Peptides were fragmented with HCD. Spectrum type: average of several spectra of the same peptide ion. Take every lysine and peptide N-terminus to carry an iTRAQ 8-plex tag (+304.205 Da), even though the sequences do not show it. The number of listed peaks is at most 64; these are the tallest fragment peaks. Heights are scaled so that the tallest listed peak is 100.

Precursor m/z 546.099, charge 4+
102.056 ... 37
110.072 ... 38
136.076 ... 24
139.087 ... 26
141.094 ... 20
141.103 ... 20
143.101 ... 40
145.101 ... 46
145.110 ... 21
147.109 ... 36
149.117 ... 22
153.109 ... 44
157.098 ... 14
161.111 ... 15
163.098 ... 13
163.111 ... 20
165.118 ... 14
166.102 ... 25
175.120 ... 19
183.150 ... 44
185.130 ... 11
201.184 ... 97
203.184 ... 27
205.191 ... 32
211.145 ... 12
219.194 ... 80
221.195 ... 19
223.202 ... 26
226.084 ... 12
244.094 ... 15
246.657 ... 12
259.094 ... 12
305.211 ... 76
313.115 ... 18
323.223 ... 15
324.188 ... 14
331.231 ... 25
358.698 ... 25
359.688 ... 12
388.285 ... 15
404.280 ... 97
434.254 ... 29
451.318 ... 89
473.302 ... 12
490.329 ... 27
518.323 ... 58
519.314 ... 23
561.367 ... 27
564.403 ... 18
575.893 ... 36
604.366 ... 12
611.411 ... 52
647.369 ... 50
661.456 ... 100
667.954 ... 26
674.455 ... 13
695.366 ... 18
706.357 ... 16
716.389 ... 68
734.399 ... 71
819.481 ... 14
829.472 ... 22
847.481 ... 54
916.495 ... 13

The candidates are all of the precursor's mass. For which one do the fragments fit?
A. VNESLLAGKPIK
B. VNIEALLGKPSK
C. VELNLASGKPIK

Option A, VNESLLAGKPIK. Compare the matched b and y ions: 12 for A, 3 for B and 6 for C.

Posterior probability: 99%
Annotated peaks: 661.456 -> y3, 404.280 -> b1, 451.318 -> y1, 305.211 -> whole tag, 734.399 -> b4, 716.389 -> b4-H2O, 518.323 -> b2, 847.481 -> b5, 611.411 -> y6(2+), 647.369 -> b3, 102.056 -> imm. E, 575.893 -> y5(2+), 490.329 -> a2, 561.367 -> internal-AGK, 667.954 -> y7(2+), 331.231 -> y3(2+), 829.472 -> b5-H2O, 564.403 -> y2, 819.481 -> a5, 674.455 -> internal-LAGK